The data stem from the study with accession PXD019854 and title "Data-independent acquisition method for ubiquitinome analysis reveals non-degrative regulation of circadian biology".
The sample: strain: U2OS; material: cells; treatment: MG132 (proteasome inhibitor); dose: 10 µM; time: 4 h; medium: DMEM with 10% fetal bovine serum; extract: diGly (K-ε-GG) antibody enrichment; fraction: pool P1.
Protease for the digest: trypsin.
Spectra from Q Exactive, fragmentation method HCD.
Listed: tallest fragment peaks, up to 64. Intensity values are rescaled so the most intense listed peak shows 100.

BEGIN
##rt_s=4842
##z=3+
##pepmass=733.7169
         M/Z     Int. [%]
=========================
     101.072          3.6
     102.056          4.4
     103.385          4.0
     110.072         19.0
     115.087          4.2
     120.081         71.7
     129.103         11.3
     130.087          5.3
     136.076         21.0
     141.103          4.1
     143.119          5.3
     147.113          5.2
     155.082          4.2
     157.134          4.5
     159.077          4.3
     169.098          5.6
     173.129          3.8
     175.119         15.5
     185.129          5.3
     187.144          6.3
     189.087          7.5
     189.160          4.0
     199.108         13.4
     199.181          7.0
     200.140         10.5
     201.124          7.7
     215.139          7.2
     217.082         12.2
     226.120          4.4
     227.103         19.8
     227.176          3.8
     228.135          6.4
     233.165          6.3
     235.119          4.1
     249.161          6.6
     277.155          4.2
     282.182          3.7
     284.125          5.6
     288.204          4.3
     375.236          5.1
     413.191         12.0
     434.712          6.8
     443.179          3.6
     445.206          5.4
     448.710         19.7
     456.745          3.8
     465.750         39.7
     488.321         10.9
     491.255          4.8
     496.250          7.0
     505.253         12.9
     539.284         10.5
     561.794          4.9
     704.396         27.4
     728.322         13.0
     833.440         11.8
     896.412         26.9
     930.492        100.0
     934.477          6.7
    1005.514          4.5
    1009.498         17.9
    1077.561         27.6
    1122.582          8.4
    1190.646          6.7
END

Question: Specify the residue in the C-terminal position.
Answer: That is arginine (R).

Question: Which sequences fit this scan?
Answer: K(gg)SDPEGPALLFPESELSIR
How sure: very strong

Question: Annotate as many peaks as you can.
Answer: 175.12 is y1 | 288.20 is y2 | 375.24 is y3 | 488.32 is y4 | 704.40 is y6 | 833.44 is y7 | 930.49 is y8 | 465.75 is y8++ | 1077.56 is y9 | 539.28 is y9++ | 1190.65 is y10 | 445.21 is b3 | 728.32 is b6 | 413.19 is b7++ | 896.41 is b8 | 448.71 is b8++ | 1009.50 is b9 | 505.25 is b9++ | 1122.58 is b10 | 561.79 is b10++ | 456.75 is y8-H2O++ | 496.25 is b9-H2O++ | 141.10 is PA-CO internal | 155.08 is GP internal | 157.13 is AL-CO internal | 169.10 is PA internal | 173.13 is LS-CO internal | 185.13 is AL internal | 189.09 is ES-CO internal | 199.11 is PE-CO internal | 199.18 is LL-CO internal | 201.12 is LS internal | 217.08 is ES internal | 226.12 is GPA internal | 227.10 is PE internal | 227.18 is LL internal | 282.18 is PAL internal | 284.13 is PEG internal | 443.18 is PESE internal | 102.06 is immonium E | 120.08 is immonium F

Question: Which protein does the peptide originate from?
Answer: Zinc transporter ZIP11 (SLC39A11, Q8N1S5), residues 124 to 142.

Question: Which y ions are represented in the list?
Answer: y1, y2, y3, y4, y6, y7, y8, y9 and y10.

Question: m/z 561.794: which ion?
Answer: The peak at m/z 561.794 comes from b10++, that is, the first 10 residues (KSDPEGPALL), charge 2+.

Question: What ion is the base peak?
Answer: The signal at m/z 930.492 corresponds to y8, namely the last 8 residues (PESELSIR), charge 1+.